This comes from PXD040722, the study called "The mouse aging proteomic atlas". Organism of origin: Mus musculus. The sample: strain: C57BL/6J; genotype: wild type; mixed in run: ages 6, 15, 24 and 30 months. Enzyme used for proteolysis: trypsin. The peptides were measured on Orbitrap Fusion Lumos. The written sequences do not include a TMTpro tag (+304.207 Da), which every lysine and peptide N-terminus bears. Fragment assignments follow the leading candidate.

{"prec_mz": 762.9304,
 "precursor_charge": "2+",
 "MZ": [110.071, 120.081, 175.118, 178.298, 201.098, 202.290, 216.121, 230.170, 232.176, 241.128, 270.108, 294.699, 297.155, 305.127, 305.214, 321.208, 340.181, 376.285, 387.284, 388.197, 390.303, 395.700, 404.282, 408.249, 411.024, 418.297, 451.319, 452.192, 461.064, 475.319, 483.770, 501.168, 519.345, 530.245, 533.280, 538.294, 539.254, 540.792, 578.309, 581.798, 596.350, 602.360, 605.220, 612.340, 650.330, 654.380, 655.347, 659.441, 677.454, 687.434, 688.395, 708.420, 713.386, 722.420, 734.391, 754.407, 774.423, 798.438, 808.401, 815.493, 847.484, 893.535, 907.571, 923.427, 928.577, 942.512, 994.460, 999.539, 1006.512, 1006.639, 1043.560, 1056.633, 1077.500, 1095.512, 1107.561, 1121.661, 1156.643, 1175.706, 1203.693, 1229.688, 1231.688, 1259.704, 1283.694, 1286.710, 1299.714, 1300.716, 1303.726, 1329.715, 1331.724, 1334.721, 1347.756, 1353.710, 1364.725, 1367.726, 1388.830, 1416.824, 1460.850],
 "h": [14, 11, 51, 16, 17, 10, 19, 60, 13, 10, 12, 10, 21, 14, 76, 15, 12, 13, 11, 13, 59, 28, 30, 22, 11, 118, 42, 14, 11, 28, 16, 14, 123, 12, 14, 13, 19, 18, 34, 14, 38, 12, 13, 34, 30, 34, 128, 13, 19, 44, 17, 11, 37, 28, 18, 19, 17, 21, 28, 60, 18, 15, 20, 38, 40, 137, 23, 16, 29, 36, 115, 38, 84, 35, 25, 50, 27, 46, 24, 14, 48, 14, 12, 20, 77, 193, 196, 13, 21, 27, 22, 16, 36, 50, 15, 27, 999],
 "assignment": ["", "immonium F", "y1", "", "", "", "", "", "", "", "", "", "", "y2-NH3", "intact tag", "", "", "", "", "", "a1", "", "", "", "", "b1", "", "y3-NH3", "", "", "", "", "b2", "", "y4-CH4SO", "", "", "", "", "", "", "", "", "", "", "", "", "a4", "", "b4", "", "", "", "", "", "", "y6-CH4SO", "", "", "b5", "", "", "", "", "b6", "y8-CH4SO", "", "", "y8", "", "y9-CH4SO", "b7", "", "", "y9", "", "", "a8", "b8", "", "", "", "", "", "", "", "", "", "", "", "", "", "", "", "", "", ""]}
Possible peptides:
1. LTPAQLQFM[Oxidation]R (0.99)
Modified residues: oxidation on M9; Chemical formula: C62[13C]7H114N16[15N]2O18S; Precursor error: +0.5 ppm; Protein match: Cytochrome c oxidase assembly factor 3 homolog, mitochondrial (Coa3, Q9D2R6); Protein positions: 30-39; Species: Mus musculus; Measured neutral mass: 1523.846 Da